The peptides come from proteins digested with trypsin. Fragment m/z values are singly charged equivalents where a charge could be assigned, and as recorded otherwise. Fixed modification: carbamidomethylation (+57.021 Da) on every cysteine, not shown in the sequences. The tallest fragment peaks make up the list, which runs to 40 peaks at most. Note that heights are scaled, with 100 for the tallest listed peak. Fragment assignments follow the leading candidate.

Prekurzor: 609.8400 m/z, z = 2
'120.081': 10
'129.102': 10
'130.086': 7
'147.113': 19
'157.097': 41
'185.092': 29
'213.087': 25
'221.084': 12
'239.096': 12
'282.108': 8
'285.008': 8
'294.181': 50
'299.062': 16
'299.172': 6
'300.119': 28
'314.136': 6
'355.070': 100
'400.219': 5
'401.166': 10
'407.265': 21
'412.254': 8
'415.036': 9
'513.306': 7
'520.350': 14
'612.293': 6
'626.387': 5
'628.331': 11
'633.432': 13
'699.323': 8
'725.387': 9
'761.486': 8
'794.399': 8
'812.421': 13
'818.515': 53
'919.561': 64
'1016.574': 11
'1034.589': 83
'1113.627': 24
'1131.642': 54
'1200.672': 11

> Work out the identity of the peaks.
immonium F	120.081
y1-H2O+	129.102
y1-NH3+	130.086
y1+	147.113
a2+	157.097
b2+	185.092
internal PD	213.087
b3-H2O+	282.108
y2+	294.181
internal GQL	299.172
b3+	300.119
internal PDT	314.136
internal TGQL	400.219
b4+	401.166
y3+	407.265
internal GQLL	412.254
y4+	520.350
y5+	633.432
y6+	761.486
b8-H2O+	794.399
b8+	812.421
y7+	818.515
y8+	919.561
y9-H2O+	1016.574
y9+	1034.589
y10-H2O+	1113.627
y10+	1131.642

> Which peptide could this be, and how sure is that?
SPDTGQLLIFK
Confidence: very strong